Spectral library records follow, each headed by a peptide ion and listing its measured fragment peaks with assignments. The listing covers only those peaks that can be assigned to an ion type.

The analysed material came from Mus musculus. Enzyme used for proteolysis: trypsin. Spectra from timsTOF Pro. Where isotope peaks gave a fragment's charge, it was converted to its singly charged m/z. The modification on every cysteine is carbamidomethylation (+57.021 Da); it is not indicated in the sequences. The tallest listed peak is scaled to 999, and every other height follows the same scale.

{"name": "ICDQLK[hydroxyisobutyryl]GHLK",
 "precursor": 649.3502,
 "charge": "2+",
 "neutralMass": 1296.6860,
 "peakList": [[274.122,18,"b2"],[454.277,22,"y4"],[576.296,13,"b9^2"],[668.410,104,"y5"],[781.493,55,"y6"],[909.559,37,"y7"],[1024.573,109,"y8"],[1184.610,129,"y9"],[1297.694,999,"precursor"]]}
Reliability: highly likely, 90%

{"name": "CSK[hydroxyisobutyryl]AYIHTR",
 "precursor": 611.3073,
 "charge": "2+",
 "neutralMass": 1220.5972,
 "peakList": [[413.226,40,"y3"],[444.191,17,"b3-H2O"],[462.200,32,"b3"],[526.308,19,"y4"],[533.241,24,"b4"],[689.372,90,"y5"],[760.410,133,"y6"],[809.386,11,"b6"],[974.542,65,"y7"],[1221.607,999,"precursor"]]}
Reliability: highly likely, 90%

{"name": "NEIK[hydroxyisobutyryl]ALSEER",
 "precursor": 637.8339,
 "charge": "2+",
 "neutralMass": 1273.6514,
 "peakList": [[244.094,47,"b2"],[304.163,10,"y2"],[357.176,31,"b3"],[520.235,54,"y4"],[571.309,115,"b4"],[628.832,14,"precursor-H2O^2"],[633.321,102,"y5"],[642.345,62,"b5"],[704.358,272,"y6"],[755.430,36,"b6"],[918.491,339,"y7"],[1031.571,210,"y8"],[1274.663,999,"precursor"]]}
Reliability: highly likely, 90%